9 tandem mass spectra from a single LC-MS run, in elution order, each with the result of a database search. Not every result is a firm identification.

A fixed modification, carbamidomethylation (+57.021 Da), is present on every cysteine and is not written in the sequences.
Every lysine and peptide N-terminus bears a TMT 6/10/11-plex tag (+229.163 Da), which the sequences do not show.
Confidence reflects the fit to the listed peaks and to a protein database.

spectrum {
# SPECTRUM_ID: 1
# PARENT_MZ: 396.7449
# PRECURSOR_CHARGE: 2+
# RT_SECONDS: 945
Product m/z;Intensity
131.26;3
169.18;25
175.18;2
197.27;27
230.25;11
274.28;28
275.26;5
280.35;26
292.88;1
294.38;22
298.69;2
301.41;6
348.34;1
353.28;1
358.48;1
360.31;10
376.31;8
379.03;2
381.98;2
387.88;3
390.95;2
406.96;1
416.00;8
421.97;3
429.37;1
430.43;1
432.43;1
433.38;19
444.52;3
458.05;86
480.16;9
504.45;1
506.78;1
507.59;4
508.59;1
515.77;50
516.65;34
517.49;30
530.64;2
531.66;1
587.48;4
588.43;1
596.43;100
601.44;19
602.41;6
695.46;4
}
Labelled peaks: none
Candidate sequences: none found
Observed mass: 791.475 Da

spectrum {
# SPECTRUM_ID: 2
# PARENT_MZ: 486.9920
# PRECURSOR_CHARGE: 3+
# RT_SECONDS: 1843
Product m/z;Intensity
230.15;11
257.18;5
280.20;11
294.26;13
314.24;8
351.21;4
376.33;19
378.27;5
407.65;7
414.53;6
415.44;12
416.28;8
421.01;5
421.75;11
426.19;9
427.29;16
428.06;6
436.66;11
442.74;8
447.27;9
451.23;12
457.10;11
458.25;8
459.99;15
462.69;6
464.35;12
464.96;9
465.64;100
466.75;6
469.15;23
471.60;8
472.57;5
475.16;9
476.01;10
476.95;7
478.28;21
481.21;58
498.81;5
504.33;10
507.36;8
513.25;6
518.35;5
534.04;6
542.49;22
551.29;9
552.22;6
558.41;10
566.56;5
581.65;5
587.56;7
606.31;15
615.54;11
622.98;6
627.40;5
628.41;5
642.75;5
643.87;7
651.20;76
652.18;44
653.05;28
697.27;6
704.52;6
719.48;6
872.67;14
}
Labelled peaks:
m/z 376.33: y1 +K
m/z 504.33: y2 +Q
m/z 704.52: y4 +SI
m/z 872.67: y6 +PA
m/z 436.66: y6++
m/z 587.56: b1 +K
m/z 294.26: b1++
m/z 421.75: b4++ +PAS
m/z 478.28: b5++ +I
m/z 542.49: b6++ +Q
m/z 481.21: precursor-H2O+++
Candidate sequences:
* KPASIQK (60%)
Observed mass: 1457.954 Da

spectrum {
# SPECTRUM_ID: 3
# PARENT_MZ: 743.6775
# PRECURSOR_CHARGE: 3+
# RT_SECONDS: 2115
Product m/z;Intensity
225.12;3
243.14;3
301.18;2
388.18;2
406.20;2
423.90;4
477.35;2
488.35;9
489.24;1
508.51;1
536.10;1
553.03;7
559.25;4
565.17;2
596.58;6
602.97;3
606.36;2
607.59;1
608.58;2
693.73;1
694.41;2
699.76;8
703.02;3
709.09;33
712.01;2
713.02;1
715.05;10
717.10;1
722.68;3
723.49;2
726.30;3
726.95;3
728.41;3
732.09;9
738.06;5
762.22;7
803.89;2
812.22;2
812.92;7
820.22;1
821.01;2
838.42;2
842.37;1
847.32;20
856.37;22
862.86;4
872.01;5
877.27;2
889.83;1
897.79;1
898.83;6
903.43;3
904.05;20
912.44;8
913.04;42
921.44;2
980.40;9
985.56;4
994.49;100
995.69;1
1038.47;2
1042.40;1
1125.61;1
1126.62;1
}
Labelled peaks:
m/z 243.14: y2 +HS
m/z 406.20: y3 +Y
m/z 1038.47: y9
m/z 423.90: b5++
m/z 596.58: b8++ +EES
m/z 726.30: b10++ +PY
m/z 856.37: b13++ +ATS
m/z 912.44: b14++ +L
m/z 709.09: b16+++ +YH
m/z 225.12: y2-H2O
m/z 388.18: y3-H2O
m/z 903.43: b14-H2O++
m/z 488.35: b2 or b6++
m/z 847.32: b13-H2O++ or b13-NH3++
Candidate sequences:
* EESRDEESPYATSLYHS (99%)
From protein: LysM and putative peptidoglycan-binding domain-containing protein 2 (LYSMD2, Q8IV50) | Location: 199-215 | Observed mass: 2228.011 Da | Residues whose order the peaks leave open: E1-D5, E6-S8, P9-Y10, A11-S13

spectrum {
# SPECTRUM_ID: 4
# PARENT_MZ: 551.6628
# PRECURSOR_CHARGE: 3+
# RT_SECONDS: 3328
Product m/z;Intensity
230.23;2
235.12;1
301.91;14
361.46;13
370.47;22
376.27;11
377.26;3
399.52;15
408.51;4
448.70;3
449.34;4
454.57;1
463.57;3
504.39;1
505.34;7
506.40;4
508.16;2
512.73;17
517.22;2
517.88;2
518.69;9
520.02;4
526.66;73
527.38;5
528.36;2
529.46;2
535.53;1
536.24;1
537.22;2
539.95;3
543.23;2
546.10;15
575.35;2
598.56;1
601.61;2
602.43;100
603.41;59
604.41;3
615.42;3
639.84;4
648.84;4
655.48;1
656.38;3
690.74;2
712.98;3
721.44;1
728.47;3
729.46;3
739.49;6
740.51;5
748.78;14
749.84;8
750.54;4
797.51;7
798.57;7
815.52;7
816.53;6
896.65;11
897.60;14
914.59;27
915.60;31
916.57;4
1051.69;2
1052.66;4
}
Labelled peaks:
m/z 376.27: y1 +K
m/z 505.34: y2 +E
m/z 602.43: y3 +P
m/z 301.91: y3++
m/z 739.49: y4 +H
m/z 370.47: y4++
m/z 520.02: y7++ +LSV
m/z 615.42: b4
m/z 728.47: b5 +L
m/z 815.52: b6 +S
m/z 408.51: b6++
m/z 914.59: b7 +V
m/z 526.66: b8++ +H
m/z 797.51: b6-H2O
m/z 896.65: b7-H2O
m/z 897.60: b7-NH3
m/z 399.52: b6-H2O++ or y9+++
m/z 377.26: y1 isotope
Candidate sequences:
* LNASLSVHPEK (99%)
From protein: Kelch domain-containing protein 4 (KLHDC4, Q8TBB5) | Location: 65-75 | Observed mass: 1651.967 Da | Residues whose order the peaks leave open: L1-S4

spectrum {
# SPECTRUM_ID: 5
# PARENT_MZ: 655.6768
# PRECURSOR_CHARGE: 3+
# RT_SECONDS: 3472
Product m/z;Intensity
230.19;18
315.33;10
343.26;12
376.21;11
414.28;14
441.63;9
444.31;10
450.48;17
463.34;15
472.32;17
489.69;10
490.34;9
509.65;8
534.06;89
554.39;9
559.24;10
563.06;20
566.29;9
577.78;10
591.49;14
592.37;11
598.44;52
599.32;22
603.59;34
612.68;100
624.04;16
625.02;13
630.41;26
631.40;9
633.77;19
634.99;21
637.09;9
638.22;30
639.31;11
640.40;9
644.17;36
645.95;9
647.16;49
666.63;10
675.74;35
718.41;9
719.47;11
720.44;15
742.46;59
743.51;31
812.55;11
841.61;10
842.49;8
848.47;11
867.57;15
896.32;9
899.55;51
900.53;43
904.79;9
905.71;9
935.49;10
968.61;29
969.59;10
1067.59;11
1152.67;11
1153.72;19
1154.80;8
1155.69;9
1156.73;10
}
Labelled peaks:
m/z 414.28: y4
m/z 598.44: y6 +PS
m/z 742.46: y8 +SG
m/z 841.61: y9 +V
m/z 534.06: y11++ +PQ
m/z 1153.72: y12 +S
m/z 472.32: b3 +AGN
m/z 812.55: b6 +WPG
m/z 899.55: b7 +S
m/z 563.06: b9++ +PQ
m/z 612.68: b10++ +V
m/z 896.32: b17++
m/z 603.59: b10-H2O++
m/z 647.16: b11-H2O++
m/z 675.74: b12-H2O++
m/z 444.31: a3
m/z 630.41: a4
m/z 968.61: a8
m/z 599.32: y6 isotope
m/z 743.51: y8 isotope
m/z 1154.80: y12 isotope
Candidate sequences:
* AGNWPGSPQVSGPSPAAR (90%)
From protein: Mediator of RNA polymerase II transcription subunit 14 (MED14, O60244) | Location: 1106-1123 | Observed mass: 1964.009 Da | Residues whose order the peaks leave open: A1-N3, W4-G6, P8-Q9, S11-G12, P13-S14, P15-A17

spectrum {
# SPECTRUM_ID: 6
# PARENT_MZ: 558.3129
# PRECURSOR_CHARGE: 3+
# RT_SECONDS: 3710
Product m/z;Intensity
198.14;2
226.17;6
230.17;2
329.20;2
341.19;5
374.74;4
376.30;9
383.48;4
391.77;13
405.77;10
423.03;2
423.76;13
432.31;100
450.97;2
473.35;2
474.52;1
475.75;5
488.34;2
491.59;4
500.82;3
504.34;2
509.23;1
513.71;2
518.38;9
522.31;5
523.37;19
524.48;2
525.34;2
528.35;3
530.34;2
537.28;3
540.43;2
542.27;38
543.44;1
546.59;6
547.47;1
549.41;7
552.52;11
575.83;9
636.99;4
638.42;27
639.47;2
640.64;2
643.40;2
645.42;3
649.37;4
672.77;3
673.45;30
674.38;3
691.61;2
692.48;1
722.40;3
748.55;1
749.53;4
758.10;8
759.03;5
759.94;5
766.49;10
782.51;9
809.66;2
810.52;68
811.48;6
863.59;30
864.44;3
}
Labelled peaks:
m/z 376.30: y1 +K
m/z 523.37: y2 +F
m/z 638.42: y3 +D
m/z 766.49: y4 +Q
m/z 863.59: y5 +P
m/z 432.31: y5++
m/z 500.82: y6++ +H
m/z 542.27: b3 +VVN
m/z 673.45: b4 +M
m/z 810.52: b5 +H
m/z 405.77: b5++
m/z 518.38: b7++ +PQ
m/z 575.83: b8++ +D
m/z 649.37: b9++ +F
m/z 749.53: y4-NH3
m/z 645.42: a4
m/z 782.51: a5
m/z 552.52: precursor-H2O+++
m/z 543.44: b3 isotope
m/z 639.47: y3 isotope
m/z 674.38: b4 isotope
m/z 811.48: b5 isotope
m/z 864.44: y5 isotope
Candidate sequences:
* VVNMHPQDFK (99%)
From protein: Dimethyladenosine transferase 2, mitochondrial (TFB2M, Q9H5Q4) | Location: 362-371 | Observed mass: 1671.917 Da | Residues whose order the peaks leave open: V1-N3

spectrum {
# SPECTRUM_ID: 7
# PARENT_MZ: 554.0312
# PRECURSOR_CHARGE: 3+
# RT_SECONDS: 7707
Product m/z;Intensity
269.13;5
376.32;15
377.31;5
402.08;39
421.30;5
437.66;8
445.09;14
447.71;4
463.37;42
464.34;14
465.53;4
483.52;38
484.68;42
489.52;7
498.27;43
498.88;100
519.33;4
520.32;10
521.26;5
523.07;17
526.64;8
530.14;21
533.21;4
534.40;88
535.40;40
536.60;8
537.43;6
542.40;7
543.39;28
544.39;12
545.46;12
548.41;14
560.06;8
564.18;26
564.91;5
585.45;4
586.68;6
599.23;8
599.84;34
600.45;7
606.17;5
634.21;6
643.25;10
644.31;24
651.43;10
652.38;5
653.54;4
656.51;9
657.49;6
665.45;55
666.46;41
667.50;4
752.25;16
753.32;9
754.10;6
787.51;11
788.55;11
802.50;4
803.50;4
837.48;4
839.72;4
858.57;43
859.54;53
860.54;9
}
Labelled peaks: none
Candidate sequences: none found
Observed mass: 1659.072 Da

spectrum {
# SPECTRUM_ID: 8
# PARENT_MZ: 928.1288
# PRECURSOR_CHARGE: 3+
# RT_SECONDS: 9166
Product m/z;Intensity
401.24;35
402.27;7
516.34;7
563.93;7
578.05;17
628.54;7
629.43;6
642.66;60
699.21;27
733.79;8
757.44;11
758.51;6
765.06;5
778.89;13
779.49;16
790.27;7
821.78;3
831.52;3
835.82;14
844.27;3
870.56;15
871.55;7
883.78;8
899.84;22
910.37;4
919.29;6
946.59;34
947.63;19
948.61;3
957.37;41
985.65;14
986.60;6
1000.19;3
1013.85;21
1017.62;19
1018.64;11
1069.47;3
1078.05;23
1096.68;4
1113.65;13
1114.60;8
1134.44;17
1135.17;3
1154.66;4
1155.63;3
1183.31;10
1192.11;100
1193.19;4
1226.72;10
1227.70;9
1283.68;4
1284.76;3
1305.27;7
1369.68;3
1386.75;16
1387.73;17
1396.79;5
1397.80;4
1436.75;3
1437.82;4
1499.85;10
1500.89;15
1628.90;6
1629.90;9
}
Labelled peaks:
m/z 401.24: y3 +PER
m/z 516.34: y4 +D
m/z 757.44: y6 +QL
m/z 870.56: y7 +I
m/z 985.65: y8 +D
m/z 1113.65: y9 +Q
m/z 1226.72: y10 +L
m/z 1386.75: y11 +C
m/z 1499.85: y12 +I
m/z 1628.90: y13 +E
m/z 883.78: y14++ +H
m/z 919.29: y15++ +A
m/z 831.52: b5
m/z 946.59: b6 +D
m/z 1017.62: b7 +A
m/z 1154.66: b8 +H
m/z 578.05: b8++
m/z 1283.68: b9 +E
m/z 642.66: b9++
m/z 1396.79: b10 +I
m/z 699.21: b10++
m/z 778.89: b11++ +C
m/z 835.82: b12++ +L
m/z 899.84: b13++ +Q
m/z 957.37: b14++ +D
m/z 1013.85: b15++ +I
m/z 1134.44: b17++ +QL
m/z 1096.68: y9-NH3
m/z 1369.68: y11-NH3
m/z 402.27: y3 isotope
m/z 758.51: y6 isotope
m/z 871.55: y7 isotope
m/z 947.63: b6 isotope
m/z 986.60: y8 isotope
m/z 1018.64: b7 isotope
m/z 1114.60: y9 isotope
m/z 1155.63: b8 isotope
m/z 1227.70: y10 isotope
m/z 1284.76: b9 isotope
m/z 1387.73: y11 isotope
m/z 1397.80: b10 isotope
Candidate sequences:
* LQCSLDAHEICLQDIQLDPER (99%)
From protein: GA-binding protein alpha chain (GABPA, Q06546) | Location: 59-79 | Observed mass: 2781.365 Da | Residues whose order the peaks leave open: L1-L5, Q16-L17, P19-R21

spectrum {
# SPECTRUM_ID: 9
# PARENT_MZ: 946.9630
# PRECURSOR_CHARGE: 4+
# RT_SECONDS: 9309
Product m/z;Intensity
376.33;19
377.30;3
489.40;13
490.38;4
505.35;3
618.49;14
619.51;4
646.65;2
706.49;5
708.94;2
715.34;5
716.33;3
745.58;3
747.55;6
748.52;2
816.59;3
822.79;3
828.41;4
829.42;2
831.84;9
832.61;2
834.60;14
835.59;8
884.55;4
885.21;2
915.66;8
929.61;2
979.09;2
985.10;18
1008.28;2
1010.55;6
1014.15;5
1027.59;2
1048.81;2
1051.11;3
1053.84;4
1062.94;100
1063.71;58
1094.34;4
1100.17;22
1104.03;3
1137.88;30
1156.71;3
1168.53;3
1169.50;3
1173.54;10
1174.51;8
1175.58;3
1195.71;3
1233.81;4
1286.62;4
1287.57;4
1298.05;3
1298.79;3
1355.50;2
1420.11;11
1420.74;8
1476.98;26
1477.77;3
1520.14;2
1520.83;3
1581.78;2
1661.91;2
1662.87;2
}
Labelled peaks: none
Candidate sequences: no reliable match
Observed mass: 3783.823 Da

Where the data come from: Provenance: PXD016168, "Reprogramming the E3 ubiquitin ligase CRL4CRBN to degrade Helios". The material is from Homo sapiens. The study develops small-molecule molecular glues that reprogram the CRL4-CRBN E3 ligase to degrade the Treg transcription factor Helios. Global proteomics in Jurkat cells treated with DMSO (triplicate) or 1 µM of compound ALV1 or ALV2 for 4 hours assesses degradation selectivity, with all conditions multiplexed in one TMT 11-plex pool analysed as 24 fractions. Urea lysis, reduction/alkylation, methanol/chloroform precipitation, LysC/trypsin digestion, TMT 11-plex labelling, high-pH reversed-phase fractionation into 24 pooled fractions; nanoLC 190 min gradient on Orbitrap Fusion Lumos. The sample: run type: fraction series; strain: Jurkat; material: cells; health: T-cell acute lymphoblastic leukemia cell line; time: 4 hours; tmt channels: vehicle (DMSO) x3, ALV1 1 µM, ALV2 1 µM; fraction: 11. Enzyme: trypsin. Instrument and fragmentation method: Orbitrap Fusion Lumos, CID. Low-resolution MS/MS; allow 0.5 m/z on fragment masses.